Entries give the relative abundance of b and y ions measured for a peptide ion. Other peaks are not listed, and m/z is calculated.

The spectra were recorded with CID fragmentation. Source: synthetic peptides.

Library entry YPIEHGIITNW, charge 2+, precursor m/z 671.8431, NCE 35
  205.097 | 60 = y1
  261.123 | 20 = b2
  319.140 | 290 = y2
  374.207 | 20 = b3
  405.711 | 10 = b7^2
  420.188 | 270 = y3
  420.722 | 60 = y7^2
  462.253 | 40 = b8^2
  503.250 | 80 = b4
  512.777 | 60 = b9^2
  533.272 | 260 = y4
  541.785 | 20 = y9^2
  569.798 | 280 = b10^2
  590.311 | 90 = y10^2
  640.309 | 230 = b5
  646.356 | 20 = y5
  697.330 | 30 = b6
  703.377 | 20 = y6
  810.414 | 609 = b7
  840.436 | 50 = y7
  923.499 | 999 = b8
  969.479 | 50 = y8
  1024.546 | 270 = b9
  1082.563 | 50 = y9
  1138.589 | 230 = b10

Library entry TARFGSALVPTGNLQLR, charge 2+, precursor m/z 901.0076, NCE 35
  329.193 | 250 = b3
  416.262 | 125 = y3
  476.262 | 62 = b4
  500.782 | 62 = b10^2
  529.346 | 125 = y4
  620.315 | 125 = b6
  643.389 | 125 = y5
  663.380 | 62 = y13^2
  691.352 | 250 = b7
  693.380 | 62 = b14^2
  700.410 | 187 = y6
  801.458 | 125 = y7
  804.436 | 999 = b8
  814.965 | 500 = y15^2
  850.484 | 250 = y16^2
  903.505 | 250 = b9
  997.579 | 999 = y9
  1101.605 | 125 = b11
  1110.663 | 562 = y10
  1158.627 | 125 = b12
  1181.700 | 375 = y11
  1268.732 | 187 = y12
  1272.670 | 187 = b13
  1325.754 | 500 = y13
  1385.754 | 250 = b14
  1472.822 | 812 = y14
  1513.812 | 250 = b15
  1626.896 | 437 = b16

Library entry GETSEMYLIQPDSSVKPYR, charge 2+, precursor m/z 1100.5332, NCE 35
  435.235 | 110 = y3
  563.330 | 60 = y4
  662.398 | 20 = y5
  701.888 | 10 = y12^2
  749.430 | 30 = y6
  783.420 | 30 = y13^2
  798.297 | 60 = b7
  836.462 | 330 = y7
  848.940 | 40 = y14^2
  883.419 | 20 = b16^2
  911.382 | 120 = b8
  913.461 | 20 = y15^2
  951.489 | 50 = y8
  956.977 | 50 = y16^2
  1007.501 | 140 = y17^2
  1024.466 | 140 = b9
  1048.542 | 999 = y9
  1152.524 | 90 = b10
  1176.601 | 559 = y10
  1289.685 | 340 = y11
  1364.604 | 20 = b12
  1402.769 | 210 = y12
  1565.832 | 100 = y13
  1637.736 | 20 = b15
  1696.873 | 30 = y14
  1765.831 | 30 = b16

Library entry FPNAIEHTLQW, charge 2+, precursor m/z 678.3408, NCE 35
  205.097 | 50 = y1
  245.128 | 20 = b2
  333.156 | 140 = y2
  342.677 | 20 = y5^2
  359.171 | 30 = b3
  430.208 | 60 = b4
  446.240 | 30 = y3
  455.725 | 50 = b8^2
  512.267 | 110 = b9^2
  543.293 | 80 = b5
  547.287 | 40 = y4
  556.280 | 20 = y9^2
  576.296 | 999 = b10^2
  604.807 | 150 = y10^2
  684.346 | 20 = y5
  809.394 | 120 = b7
  813.389 | 90 = y6
  910.442 | 100 = b8
  926.473 | 90 = y7
  997.510 | 40 = y8
  1023.526 | 509 = b9
  1111.553 | 70 = y9
  1151.584 | 280 = b10

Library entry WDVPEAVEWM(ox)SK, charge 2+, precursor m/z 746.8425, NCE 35
  302.114 | 240 = b2
  381.180 | 20 = y3
  401.182 | 190 = b3
  498.235 | 10 = b4
  546.755 | 120 = y9^2
  567.260 | 70 = y4
  596.289 | 140 = y10^2
  627.277 | 10 = b5
  696.302 | 200 = y5
  698.314 | 40 = b6
  795.371 | 90 = y6
  797.383 | 60 = b7
  866.408 | 60 = y7
  926.425 | 40 = b8
  995.450 | 30 = y8
  1092.503 | 999 = y9
  1112.505 | 20 = b9
  1191.571 | 80 = y10
  1259.540 | 10 = b10
  1306.598 | 20 = y11
  1346.572 | 10 = b11

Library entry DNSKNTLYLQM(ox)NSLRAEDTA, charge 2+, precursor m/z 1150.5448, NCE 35
  559.247 | 57 = b5
  660.295 | 38 = b6
  662.310 | 132 = y6
  773.379 | 75 = b7
  775.394 | 38 = y7
  819.893 | 19 = b14^2
  862.427 | 94 = y8
  897.944 | 113 = b15^2
  933.462 | 75 = b16^2
  936.442 | 75 = b8
  976.469 | 94 = y9
  992.494 | 38 = y17^2
  997.984 | 132 = b17^2
  1036.010 | 132 = y18^2
  1049.526 | 94 = b9
  1055.497 | 999 = b18^2
  1093.031 | 622 = y19^2
  1106.021 | 57 = b19^2
  1123.505 | 132 = y10
  1177.585 | 38 = b10
  1251.563 | 151 = y11
  1364.647 | 245 = y12
  1438.663 | 19 = b12
  1527.711 | 264 = y13
  1638.779 | 19 = b14
  1640.795 | 94 = y14
  1741.843 | 57 = y15
  1855.885 | 75 = y16

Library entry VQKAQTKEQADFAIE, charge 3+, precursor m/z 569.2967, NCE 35
  261.145 | 46 = y2
  555.325 | 11 = b5
  556.807 | 11 = b10^2
  614.320 | 23 = b11^2
  687.854 | 23 = b12^2
  723.373 | 769 = b13^2
  739.878 | 23 = y13^2
  779.915 | 999 = b14^2

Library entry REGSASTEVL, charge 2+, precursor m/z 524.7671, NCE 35
  231.170 | 60 = y2
  251.124 | 40 = b5^2
  409.686 | 140 = b8^2
  459.220 | 999 = b9^2
  461.261 | 10 = y4
  501.242 | 20 = b5
  588.274 | 20 = b6
  689.321 | 30 = b7
  818.364 | 310 = b8
  917.432 | 110 = b9

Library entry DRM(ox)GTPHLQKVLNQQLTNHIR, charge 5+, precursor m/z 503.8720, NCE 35
  175.119 | 133 = y1
  213.135 | 266 = y3^2
  270.156 | 67 = y4^2
  272.135 | 133 = b2
  288.203 | 466 = y2
  289.124 | 133 = b5^2
  320.680 | 133 = y5^2
  337.650 | 67 = b6^2
  377.222 | 200 = y6^2
  394.201 | 133 = b10^3
  406.179 | 533 = b7^2
  419.171 | 67 = b3
  425.262 | 599 = y3
  427.224 | 200 = b11^3
  441.251 | 200 = y7^2
  462.721 | 200 = b8^2
  464.919 | 799 = b12^3
  526.751 | 333 = b9^2
  531.306 | 133 = y13^3
  539.305 | 999 = y4
  545.619 | 799 = b14^3
  562.302 | 733 = y9^2
  569.000 | 999 = y14^3
  577.240 | 866 = b5
  588.305 | 400 = b15^3
  590.798 | 400 = b10^2
  614.687 | 400 = y15^3
  618.844 | 533 = y10^2
  626.000 | 866 = b16^3
  640.353 | 799 = y5
  647.038 | 533 = y16^3
  659.683 | 266 = b17^3
  668.378 | 200 = y11^2
  696.874 | 266 = b12^2
  697.697 | 266 = b18^3
  732.426 | 266 = y12^2
  743.383 | 67 = b19^3
  753.437 | 200 = y6

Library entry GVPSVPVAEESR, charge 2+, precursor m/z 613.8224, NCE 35
  440.250 | 90 = b5
  535.777 | 999 = y10^2
  787.394 | 210 = y7
  1070.548 | 20 = y10